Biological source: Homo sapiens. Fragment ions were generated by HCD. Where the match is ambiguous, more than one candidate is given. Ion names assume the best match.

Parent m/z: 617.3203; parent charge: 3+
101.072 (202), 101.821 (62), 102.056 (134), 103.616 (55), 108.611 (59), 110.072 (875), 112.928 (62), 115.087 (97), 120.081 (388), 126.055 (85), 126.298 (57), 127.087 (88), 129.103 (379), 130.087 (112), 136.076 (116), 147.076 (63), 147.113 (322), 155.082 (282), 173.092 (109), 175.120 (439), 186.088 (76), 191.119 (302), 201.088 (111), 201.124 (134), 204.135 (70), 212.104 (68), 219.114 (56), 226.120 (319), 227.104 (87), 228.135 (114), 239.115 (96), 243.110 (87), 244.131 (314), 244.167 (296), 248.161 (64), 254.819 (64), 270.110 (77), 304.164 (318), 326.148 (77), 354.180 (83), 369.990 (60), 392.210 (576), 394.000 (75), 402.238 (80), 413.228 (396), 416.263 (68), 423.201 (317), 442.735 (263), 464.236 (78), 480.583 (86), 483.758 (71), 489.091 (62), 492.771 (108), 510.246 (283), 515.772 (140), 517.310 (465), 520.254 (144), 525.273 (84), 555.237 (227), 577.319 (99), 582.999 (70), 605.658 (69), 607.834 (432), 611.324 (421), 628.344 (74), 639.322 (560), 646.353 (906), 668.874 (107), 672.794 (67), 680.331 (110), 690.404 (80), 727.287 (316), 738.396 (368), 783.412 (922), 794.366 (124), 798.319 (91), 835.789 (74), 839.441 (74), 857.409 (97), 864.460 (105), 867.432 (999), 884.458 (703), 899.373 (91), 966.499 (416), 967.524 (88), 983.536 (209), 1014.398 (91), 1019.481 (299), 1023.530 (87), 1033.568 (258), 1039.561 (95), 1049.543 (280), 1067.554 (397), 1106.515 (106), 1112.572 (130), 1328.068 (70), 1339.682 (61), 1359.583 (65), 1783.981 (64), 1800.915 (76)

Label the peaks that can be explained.
175.120 y1
416.263 y3
517.310 y4
646.353 y5
783.412 y6
392.210 y6(2+)
884.458 y7
442.735 y7(2+)
983.536 y8
1112.572 y9
413.228 b3
639.322 b5
738.396 b6
867.432 b7
966.499 b8
483.758 b8(2+)
1067.554 b9
628.344 y5-H2O
1049.543 b9-H2O
525.273 b9-H2O(2+)
839.441 a7
1039.561 a9
611.324 prec-H2O(3+)
201.124 int(VT)
226.120 int(QP)
227.104 int(PE)
239.115 int(TH)
354.180 int(QQP)
101.072 Imm-Q
102.056 Imm-E
110.072 Imm-H

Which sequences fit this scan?
RQQPEVEVTHETLQR
Confidence: high

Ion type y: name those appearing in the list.
y1, y3, y4, y5, y6, y7, y8 and y9.

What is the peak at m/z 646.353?
mz=646.353; ion=y5; description=the last 5 residues (ETLQR), charge 1+

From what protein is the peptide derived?
Periplakin (PPL, O60437), residues 868 to 882.